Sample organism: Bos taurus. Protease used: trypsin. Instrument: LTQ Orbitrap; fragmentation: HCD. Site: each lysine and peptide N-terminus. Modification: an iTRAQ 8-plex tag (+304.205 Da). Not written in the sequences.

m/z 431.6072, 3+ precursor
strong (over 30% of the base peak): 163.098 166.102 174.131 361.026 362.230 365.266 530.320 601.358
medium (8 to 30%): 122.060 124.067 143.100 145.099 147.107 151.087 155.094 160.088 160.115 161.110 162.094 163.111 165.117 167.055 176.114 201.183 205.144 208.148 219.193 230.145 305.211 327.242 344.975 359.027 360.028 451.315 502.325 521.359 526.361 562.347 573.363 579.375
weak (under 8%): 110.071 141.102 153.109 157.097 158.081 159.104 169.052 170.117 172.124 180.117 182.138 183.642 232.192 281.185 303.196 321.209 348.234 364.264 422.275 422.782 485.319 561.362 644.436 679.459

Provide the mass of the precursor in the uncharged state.
Applying (m/z − 1.00728) × 3 yields 1291.800 Da.

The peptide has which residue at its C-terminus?
Lysine, written K.

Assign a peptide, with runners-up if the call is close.
GPAAIQK, very high

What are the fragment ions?
451.315 y1 | 579.375 y2 | 362.230 b1 | 530.320 b3 | 601.358 b4 | 561.362 y2-H2O | 562.347 y2-NH3 | 502.325 a3 | 573.363 a4 | 305.211 cleaved tag

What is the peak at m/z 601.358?
For m/z 601.358, the assignment is b4: the first 4 residues (GPAA), charge 1+.

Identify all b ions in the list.
b1, b3 and b4.

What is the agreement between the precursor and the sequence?
-5.8 ppm, based on a calculated m/z of 431.6097.

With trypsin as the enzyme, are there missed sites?
Missed sites: 0.